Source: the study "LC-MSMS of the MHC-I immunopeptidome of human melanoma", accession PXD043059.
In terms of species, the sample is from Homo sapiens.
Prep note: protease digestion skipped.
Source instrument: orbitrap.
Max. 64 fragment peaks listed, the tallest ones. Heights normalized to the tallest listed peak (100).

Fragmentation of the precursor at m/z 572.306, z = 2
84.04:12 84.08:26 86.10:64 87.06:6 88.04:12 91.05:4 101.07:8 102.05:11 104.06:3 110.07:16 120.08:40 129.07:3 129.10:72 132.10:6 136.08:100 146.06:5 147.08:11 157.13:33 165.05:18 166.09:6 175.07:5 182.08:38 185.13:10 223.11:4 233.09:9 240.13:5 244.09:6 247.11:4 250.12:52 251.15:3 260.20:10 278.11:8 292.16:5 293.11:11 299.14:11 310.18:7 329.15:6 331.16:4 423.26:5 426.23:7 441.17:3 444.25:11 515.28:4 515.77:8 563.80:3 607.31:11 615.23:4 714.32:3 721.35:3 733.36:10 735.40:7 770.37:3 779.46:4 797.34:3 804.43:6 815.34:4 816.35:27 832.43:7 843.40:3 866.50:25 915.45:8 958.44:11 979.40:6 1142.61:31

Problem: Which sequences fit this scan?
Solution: {"NYSDKLYKL": 0.99}

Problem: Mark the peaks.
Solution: 84.08: immonium K-NH3; 86.10: immonium L/I; 87.06: a1; 88.04: immonium D; 132.10: y1; 136.08: immonium Y; 250.12: a2; 260.20: y2; 278.11: b2; 331.16: int SDK; 423.26: y3; 444.25: int SDKL; 515.28: y8²⁺; 563.80: precursor-NH3²⁺; 721.35: b6; 779.46: y6; 866.50: y7

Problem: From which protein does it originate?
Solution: Nebulin (NEB, P20929), residues 3724 to 3732.

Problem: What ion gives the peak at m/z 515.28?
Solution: m/z 515.28 is assigned as y8²⁺, that is, the last 8 residues (YSDKLYKL), charge 2+.

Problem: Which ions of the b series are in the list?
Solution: b2 and b6.

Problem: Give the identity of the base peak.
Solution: Identity of m/z 136.08: immonium Y - the immonium ion of tyrosine.